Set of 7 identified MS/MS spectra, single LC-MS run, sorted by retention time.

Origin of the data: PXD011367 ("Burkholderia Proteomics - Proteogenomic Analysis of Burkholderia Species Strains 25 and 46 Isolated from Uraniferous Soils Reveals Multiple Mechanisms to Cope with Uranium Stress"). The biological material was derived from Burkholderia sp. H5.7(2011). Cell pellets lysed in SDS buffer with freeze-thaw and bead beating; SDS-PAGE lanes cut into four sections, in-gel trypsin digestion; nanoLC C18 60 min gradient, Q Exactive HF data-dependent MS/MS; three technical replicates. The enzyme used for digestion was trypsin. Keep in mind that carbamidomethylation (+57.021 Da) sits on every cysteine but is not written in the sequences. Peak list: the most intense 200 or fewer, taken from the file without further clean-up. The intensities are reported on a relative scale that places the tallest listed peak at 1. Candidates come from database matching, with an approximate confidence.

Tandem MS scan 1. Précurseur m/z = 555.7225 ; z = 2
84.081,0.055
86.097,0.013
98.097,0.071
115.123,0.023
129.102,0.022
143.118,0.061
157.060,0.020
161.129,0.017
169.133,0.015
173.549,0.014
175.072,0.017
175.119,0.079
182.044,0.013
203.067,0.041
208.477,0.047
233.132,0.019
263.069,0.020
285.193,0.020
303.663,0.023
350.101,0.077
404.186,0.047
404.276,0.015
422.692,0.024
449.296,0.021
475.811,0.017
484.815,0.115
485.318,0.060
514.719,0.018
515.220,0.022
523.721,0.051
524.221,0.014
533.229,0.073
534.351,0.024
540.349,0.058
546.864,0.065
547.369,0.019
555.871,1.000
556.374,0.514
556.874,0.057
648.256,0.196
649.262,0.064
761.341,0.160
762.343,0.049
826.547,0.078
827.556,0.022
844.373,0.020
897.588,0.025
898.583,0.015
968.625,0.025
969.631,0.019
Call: SDM(+15.99)LDENDR
P(correct): 0.99
Error: +0.8 ppm | Bonds covered: 6 of 8 | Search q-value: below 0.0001 | Measured neutral mass: 1109.430 Da | Order not fixed by the main ion series: S1-D2, N7-D8
Labelled peaks:
ion	m/z
y1+ +R	175.119
y3+ +ND	404.186
y4+ +E	533.229
y5+ +D	648.256
y6+ +L	761.341
b2+ +SD	203.067
b3+ +M(+15.99)	350.101
y4-H2O+	515.220
y7-CH4SO+	844.373
a2+	175.072
precursor-CH4SO++	523.721
int(DM(+15.99))	263.069
imm L/I	86.097
precursor-CH4SO++ isotope	524.221
y5+ isotope	649.262
y6+ isotope	762.343

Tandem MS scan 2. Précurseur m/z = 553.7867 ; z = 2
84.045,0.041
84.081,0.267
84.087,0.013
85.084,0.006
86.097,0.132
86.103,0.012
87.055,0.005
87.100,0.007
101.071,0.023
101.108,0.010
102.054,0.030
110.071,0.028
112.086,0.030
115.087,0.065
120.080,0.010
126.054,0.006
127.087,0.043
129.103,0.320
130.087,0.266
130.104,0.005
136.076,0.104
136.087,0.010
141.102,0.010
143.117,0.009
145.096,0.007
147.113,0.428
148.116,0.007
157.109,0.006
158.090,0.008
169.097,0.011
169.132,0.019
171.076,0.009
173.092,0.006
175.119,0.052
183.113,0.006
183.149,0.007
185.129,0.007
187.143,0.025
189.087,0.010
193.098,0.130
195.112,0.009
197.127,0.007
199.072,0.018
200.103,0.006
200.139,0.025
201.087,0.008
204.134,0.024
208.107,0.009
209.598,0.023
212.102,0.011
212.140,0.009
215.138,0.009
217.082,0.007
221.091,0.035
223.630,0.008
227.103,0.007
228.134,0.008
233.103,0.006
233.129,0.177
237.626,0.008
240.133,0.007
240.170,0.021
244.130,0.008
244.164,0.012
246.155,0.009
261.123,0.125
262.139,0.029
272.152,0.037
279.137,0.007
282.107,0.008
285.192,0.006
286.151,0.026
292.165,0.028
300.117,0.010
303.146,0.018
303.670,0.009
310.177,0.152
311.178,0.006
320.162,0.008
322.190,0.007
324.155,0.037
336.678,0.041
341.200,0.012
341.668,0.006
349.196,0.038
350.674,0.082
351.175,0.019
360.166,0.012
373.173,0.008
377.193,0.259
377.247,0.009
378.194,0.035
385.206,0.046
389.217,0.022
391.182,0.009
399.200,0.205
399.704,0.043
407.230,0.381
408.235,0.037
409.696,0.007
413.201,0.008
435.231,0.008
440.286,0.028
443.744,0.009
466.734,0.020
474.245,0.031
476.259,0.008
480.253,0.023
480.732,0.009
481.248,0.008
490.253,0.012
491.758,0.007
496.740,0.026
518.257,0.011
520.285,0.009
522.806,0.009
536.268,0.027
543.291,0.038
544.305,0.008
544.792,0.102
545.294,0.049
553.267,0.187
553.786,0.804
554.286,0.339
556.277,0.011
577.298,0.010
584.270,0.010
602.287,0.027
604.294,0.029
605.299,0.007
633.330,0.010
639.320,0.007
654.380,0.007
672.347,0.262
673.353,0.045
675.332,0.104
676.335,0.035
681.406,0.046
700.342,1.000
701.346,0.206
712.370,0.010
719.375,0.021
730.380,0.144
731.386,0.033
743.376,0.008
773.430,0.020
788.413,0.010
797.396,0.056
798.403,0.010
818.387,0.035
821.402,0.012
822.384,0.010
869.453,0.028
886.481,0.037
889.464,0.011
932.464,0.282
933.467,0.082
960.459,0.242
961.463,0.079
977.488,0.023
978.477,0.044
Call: GYRPPEPYK
P(correct): 0.99
Error: +2.9 ppm | Bonds covered: 7 of 8 | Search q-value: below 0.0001 | Measured neutral mass: 1105.559 Da | Order not fixed by the main ion series: G1-Y2
Labelled peaks:
ion	m/z
y1+ +K	147.113
y2+ +Y	310.177
y3+ +P	407.230
y4+ +E	536.268
y5+ +P	633.330
y6+ +P	730.380
y7+ +R	886.481
y7++	443.744
b2+ +GY	221.091
b3+ +R	377.193
b4+ +P	474.245
b4++	237.626
b5++ +P	286.151
b6+ +E	700.342
b6++	350.674
b7+ +P	797.396
b7++	399.200
b8+ +Y	960.459
b8++	480.732
y1-H2O+	129.103
y1-NH3+	130.087
y2-H2O+	292.165
y3-H2O+	389.217
y4-H2O+	518.257
y6-H2O+	712.370
y7-NH3+	869.453
y7-NH3++	435.231
b3-NH3+	360.166
b6-H2O++	341.668
a2+	193.098
a3+	349.196
a6+	672.347
a8+	932.464
precursor++	553.786
int(PP)	195.112
int(PE)	227.103
int(PY-CO)	233.129
int(PY)	261.123
int(PPE)	324.155
int(PPEPY)	584.270
imm E-H2O	84.045
imm K-NH3	84.081
imm K	101.108
imm E	102.054
imm R-NH3	112.086
imm Y	136.076
imm K-NH3 isotope	85.084
y1-H2O+ isotope	130.104
y1+ isotope	148.116
y2+ isotope	311.178
b6++ isotope	351.175
b3+ isotope	378.194
b7++ isotope	399.704
y3+ isotope	408.235
precursor++ isotope	554.286
a6+ isotope	673.353
b6+ isotope	701.346
y6+ isotope	731.386
b7+ isotope	798.403
a8+ isotope	933.467
b8+ isotope	961.463

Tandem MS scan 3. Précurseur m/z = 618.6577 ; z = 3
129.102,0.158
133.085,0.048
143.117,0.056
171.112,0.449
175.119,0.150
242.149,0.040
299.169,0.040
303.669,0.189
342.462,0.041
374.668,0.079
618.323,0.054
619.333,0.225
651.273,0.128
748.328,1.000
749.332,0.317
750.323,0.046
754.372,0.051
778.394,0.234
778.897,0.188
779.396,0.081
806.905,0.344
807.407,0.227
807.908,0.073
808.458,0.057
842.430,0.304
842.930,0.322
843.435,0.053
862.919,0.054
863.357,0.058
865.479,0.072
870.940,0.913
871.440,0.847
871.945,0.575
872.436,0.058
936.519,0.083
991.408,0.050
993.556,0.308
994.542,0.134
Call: IGAGPVRVIQDPSEMER
P(correct): 0.99
Error: +2.6 ppm | Bonds covered: 9 of 16 | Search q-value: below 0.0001 | Measured neutral mass: 1852.951 Da | Order not fixed by the main ion series: P5-I9, S13-E16
Labelled peaks:
ion	m/z
y1+ +R	175.119
y5+	651.273
y6+ +P	748.328
y6++	374.668
y7+ +D	863.357
y8+ +Q	991.408
y13++	778.394
y14++ +G	806.905
y15++ +A	842.430
y16++ +G	870.940
b2+ +IG	171.112
b3+ +A	242.149
b4+ +G	299.169
a2+	143.117
y6+ isotope	749.332
y13++ isotope	778.897
y13++ 2nd isotope	779.396
y14++ isotope	807.407
y14++ 2nd isotope	807.908
y15++ isotope	842.930
y15++ 2nd isotope	843.435
y16++ isotope	871.440
y16++ 2nd isotope	871.945

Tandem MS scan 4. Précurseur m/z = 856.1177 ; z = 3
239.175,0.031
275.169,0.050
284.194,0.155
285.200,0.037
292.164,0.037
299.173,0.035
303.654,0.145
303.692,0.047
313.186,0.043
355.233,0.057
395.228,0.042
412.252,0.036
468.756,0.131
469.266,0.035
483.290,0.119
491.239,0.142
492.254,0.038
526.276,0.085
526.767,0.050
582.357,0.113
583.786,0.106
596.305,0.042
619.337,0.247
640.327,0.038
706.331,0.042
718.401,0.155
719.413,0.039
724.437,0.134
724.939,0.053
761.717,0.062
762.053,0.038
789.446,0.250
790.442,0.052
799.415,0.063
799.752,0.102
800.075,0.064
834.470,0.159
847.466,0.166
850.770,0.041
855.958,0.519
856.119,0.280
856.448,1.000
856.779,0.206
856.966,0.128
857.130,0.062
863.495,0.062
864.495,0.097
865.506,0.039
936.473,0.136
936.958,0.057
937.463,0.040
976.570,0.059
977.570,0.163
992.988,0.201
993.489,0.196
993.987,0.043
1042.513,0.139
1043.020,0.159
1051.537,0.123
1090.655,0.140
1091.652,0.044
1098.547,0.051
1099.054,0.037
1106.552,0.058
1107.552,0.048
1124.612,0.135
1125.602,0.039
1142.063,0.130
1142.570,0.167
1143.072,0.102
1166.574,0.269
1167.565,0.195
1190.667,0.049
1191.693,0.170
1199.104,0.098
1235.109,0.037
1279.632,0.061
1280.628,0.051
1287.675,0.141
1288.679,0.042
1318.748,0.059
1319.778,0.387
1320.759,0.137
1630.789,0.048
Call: VAIAQVLKDEGYIDDFAVKSEGAK
P(correct): 0.99
Error: -0.5 ppm | Bonds covered: 16 of 23 | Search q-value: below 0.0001 | Measured neutral mass: 2565.331 Da | Order not fixed by the main ion series: V1-A2, K8-G11, S20-E21, G22-K24
Labelled peaks:
ion	m/z
y3+ +GAK	275.169
y5+ +SE	491.239
y6+ +K	619.337
y7+ +V	718.401
y8+ +A	789.446
y8++	395.228
y9++ +F	468.756
y10+ +D	1051.537
y10++	526.276
y11+ +D	1166.574
y11++	583.786
y12+ +I	1279.632
y12++	640.327
y17++	936.473
y18++ +L	992.988
y19++ +V	1042.513
y20++ +Q	1106.552
y21++ +A	1142.063
y21+++	761.717
y22+++ +I	799.415
b3+ +VAI	284.194
b4+ +A	355.233
b5+ +Q	483.290
b6+ +V	582.357
b11+	1124.612
b12+ +Y	1287.675
b15+ +IDD	1630.789
int(IAQ)	313.186
int(IAQV)	412.252
b3+ isotope	285.200
y21+++ isotope	762.053
y22+++ isotope	799.752
y18++ isotope	993.489
y18++ 2nd isotope	993.987
y19++ isotope	1043.020
y21++ isotope	1142.570
y21++ 2nd isotope	1143.072
y12+ isotope	1280.628
b12+ isotope	1288.679

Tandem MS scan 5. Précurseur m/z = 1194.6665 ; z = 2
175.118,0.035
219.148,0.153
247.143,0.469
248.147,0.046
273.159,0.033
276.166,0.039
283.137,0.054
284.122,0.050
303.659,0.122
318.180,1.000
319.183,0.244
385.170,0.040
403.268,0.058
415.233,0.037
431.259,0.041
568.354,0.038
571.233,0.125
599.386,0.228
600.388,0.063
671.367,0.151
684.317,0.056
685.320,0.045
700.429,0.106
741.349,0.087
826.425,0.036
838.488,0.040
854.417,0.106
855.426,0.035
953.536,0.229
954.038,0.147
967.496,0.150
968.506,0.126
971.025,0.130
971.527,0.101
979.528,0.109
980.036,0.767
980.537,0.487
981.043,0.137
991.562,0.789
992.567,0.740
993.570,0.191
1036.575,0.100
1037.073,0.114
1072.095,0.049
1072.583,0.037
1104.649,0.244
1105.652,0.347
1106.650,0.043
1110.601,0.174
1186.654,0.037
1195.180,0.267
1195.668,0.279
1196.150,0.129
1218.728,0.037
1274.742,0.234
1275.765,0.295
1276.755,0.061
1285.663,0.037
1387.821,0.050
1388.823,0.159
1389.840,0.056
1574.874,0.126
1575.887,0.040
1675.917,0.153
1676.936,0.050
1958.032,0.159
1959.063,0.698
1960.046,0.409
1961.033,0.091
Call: FVALPGETGELGILPGHTPLITR
P(correct): 0.99
Error: -1.2 ppm | Bonds covered: 11 of 22 | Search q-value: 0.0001 | Measured neutral mass: 2387.318 Da | Order not fixed by the main ion series: F1-V2, P5-E10, G12-I13, P15-H17, P19-I21
Labelled peaks:
ion	m/z
y1+ +R	175.118
y2+ +T	276.166
y5+ +PLI	599.386
y6+ +T	700.429
y9+ +PGH	991.562
y10+ +L	1104.649
y12+ +GI	1274.742
y13+ +L	1387.821
y19+	1958.032
y19++	979.528
b2+ +FV	247.143
b3+ +A	318.180
b4+ +L	431.259
y19-NH3++	971.025
a2+	219.148
a4+	403.268
int(PGE)	284.122
int(PGET)	385.170
int(PGETGE)	571.233
b2+ isotope	248.147
b3+ isotope	319.183
y5+ isotope	600.388
y19-NH3++ isotope	971.527
y9+ isotope	992.567
y9+ 2nd isotope	993.570

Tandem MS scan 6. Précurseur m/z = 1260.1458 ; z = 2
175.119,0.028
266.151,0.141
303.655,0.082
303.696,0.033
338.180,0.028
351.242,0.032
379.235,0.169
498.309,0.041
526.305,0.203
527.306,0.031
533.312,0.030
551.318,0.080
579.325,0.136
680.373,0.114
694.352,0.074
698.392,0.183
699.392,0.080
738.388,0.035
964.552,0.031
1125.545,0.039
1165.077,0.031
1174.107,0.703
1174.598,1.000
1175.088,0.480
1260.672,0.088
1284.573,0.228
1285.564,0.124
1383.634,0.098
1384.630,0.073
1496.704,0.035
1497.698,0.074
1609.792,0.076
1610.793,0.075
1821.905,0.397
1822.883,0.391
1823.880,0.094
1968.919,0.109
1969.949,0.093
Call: ATPPALFPDLLVGTETSDDAAVYR
P(correct): 0.90
Error: +7.1 ppm | Bonds covered: 11 of 23 | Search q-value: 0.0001 | Measured neutral mass: 2518.277 Da | Order not fixed by the main ion series: A1-T2, P3-L6, P8-D9, G13-D18, A20-V22
Labelled peaks:
ion	m/z
y1+ +R	175.119
y2+ +Y	338.180
y5+ +AAV	579.325
y6+ +D	694.352
y12+	1284.573
y13+ +V	1383.634
y14+ +L	1496.704
y15+ +L	1609.792
y17+ +PD	1821.905
y18+ +F	1968.919
y22++	1174.107
b6+	551.318
b7+ +F	698.392
y22-H2O++	1165.077
b6-H2O+	533.312
b7-H2O+	680.373
int(PPA)	266.151
int(PPAL)	379.235
int(PPALF)	526.305
int(PPALF) isotope	527.306
b7+ isotope	699.392
y13+ isotope	1384.630
y15+ isotope	1610.793

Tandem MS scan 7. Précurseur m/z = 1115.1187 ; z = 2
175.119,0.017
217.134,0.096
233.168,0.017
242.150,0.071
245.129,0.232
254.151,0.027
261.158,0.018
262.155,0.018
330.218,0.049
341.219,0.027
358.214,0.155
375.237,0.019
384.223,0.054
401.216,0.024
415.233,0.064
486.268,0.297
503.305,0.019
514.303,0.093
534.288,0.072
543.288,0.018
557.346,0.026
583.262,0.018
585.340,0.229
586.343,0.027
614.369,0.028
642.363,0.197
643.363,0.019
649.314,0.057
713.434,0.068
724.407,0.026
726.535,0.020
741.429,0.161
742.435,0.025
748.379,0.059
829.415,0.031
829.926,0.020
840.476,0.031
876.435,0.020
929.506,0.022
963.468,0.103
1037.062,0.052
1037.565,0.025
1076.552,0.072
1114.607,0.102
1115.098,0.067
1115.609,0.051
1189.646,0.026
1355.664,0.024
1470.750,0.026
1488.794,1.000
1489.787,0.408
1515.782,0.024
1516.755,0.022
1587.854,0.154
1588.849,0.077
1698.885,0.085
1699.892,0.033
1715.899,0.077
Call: GVPFIQVPTTLLSQVDSSVGGK
P(correct): 0.99
Error: +7.9 ppm | Bonds covered: 14 of 21 | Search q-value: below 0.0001 | Measured neutral mass: 2228.223 Da | Order not fixed by the main ion series: G1-V2, P8-T10, S17-V19, G20-K22
Labelled peaks:
ion	m/z
y3+ +GGK	261.158
y6+ +SSV	534.288
y7+ +D	649.314
y8+ +V	748.379
y9+ +Q	876.435
y10+ +S	963.468
y11+ +L	1076.552
y12+ +L	1189.646
y15+ +PTT	1488.794
y16+ +V	1587.854
y17+ +Q	1715.899
y20++ +PFI	1037.062
b3+ +GVP	254.151
b4+ +F	401.216
b5+ +I	514.303
b6+ +Q	642.363
b7+ +V	741.429
y15-H2O+	1470.750
y17-NH3+	1698.885
b7-NH3+	724.407
a6+	614.369
a7+	713.434
int(PF-CO)	217.134
int(IQ)	242.150
int(PF)	245.129
int(IQV)	341.219
int(PFI)	358.214
int(PFIQ)	486.268
int(PFIQV)	585.340
int(PFIQV) isotope	586.343
b6+ isotope	643.363
b7+ isotope	742.435
y20++ isotope	1037.565
y15+ isotope	1489.787
y16+ isotope	1588.849
y17-NH3+ isotope	1699.892